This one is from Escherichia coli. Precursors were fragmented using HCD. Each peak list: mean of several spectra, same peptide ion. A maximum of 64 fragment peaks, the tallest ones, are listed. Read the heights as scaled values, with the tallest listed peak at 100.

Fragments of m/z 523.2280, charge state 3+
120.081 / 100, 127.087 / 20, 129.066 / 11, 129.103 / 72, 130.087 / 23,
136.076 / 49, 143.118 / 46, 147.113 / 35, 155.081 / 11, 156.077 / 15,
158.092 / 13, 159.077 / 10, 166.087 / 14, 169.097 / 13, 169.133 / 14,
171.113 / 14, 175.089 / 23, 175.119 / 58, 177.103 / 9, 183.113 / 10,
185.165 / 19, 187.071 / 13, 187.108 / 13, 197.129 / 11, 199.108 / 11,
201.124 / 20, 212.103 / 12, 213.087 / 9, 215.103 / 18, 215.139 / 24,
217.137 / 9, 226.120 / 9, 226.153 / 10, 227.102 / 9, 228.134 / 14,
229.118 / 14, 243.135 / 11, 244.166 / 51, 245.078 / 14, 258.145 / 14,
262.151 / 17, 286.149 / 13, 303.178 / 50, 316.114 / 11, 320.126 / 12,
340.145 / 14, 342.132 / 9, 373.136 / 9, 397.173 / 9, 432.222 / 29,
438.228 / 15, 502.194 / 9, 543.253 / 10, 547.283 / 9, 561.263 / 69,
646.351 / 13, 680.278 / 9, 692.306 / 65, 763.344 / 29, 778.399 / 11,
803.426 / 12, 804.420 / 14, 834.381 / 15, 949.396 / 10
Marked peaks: immonium F (120.081), y1-NH3 (158.092), y1 (175.119), a2 (187.108), b2 (215.103), y2-NH3 (286.149), y2 (303.178), int DEA (316.114), int GFD (320.126), int DEAG (373.136), b4-H2O (397.173), y3 (432.222), y4-H2O (543.253), y4 (561.263), y5 (692.306), y6 (763.344), y7 (834.381), y8 (949.396)
Call: VDEAGFDAAMEEQR 0.99
Mods: none | Elemental formula: C64H98N18O26S | Calculated monoisotopic mass: 1566.6620 Da | Matched intensity: 40% | Bond coverage: 9 of 13 | Residues the ladder does not order: V1-D2, E3-F6